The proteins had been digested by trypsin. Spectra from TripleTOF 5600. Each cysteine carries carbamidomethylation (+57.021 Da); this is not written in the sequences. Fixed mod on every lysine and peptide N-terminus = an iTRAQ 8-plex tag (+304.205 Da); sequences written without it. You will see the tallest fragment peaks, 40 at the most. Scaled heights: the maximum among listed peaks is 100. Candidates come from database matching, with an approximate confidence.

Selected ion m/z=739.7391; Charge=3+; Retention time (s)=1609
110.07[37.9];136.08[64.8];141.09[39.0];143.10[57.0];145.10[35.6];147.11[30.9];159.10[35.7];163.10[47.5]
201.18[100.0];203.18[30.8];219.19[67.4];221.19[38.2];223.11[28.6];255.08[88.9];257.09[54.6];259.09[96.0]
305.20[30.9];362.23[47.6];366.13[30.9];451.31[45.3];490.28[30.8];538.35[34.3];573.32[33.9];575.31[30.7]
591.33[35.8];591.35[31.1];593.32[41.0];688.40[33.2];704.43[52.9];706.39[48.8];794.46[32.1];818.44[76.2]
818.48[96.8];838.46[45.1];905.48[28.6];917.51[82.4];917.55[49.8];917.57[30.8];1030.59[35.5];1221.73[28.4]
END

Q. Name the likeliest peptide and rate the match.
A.
#1 GQTLNVLVSYDANSK, 99%

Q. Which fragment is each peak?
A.
* 451.31 = y1
* 538.35 = y2
* 838.46 = y5
* 362.23 = b1
* 591.33 = b3
* 704.43 = b4
* 818.48 = b5
* 917.55 = b6
* 706.39 = y4-NH3
* 573.32 = b3-H2O
* 366.13 = internal SYD
* 136.08 = imm. Y

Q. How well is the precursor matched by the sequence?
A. m/z calculated: 739.7493. Resulting error: -13.9 ppm.

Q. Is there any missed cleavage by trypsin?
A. No missed cleavages.

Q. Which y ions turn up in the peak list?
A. y1, y2 and y5.

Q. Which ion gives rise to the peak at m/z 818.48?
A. Peak at m/z 818.48, assigned b5: the first 5 residues (GQTLN), charge 1+.